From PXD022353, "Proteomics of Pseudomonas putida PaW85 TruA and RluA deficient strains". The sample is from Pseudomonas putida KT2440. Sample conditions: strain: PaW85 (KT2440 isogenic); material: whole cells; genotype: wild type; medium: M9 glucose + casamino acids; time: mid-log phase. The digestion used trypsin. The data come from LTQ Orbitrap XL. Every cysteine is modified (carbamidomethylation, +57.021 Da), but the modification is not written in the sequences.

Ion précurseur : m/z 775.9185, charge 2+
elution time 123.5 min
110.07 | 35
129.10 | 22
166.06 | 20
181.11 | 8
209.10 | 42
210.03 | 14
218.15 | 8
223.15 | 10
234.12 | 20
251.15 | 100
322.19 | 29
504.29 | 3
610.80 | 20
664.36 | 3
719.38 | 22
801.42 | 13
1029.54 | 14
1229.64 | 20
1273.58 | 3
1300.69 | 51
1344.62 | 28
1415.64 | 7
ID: LHASIIDHGFEIAK
Assignment confidence: 0.99
Molecular formula: C71H111N19O20 | Explained intensity: 81% | Backbone bonds with an ion: 8 of 13 | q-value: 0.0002
Matched peaks: 110.07 (imm(H)); 129.10 (y1-H2O); 181.11 (int HA-CO); 209.10 (int HA); 218.15 (y2); 223.15 (a2); 251.15 (b2); 322.19 (b3); 504.29 (b5-H2O); 610.80 (b11²⁺); 664.36 (y6); 719.38 (y13²⁺); 801.42 (y7); 1029.54 (y9); 1229.64 (y11); 1300.69 (y12)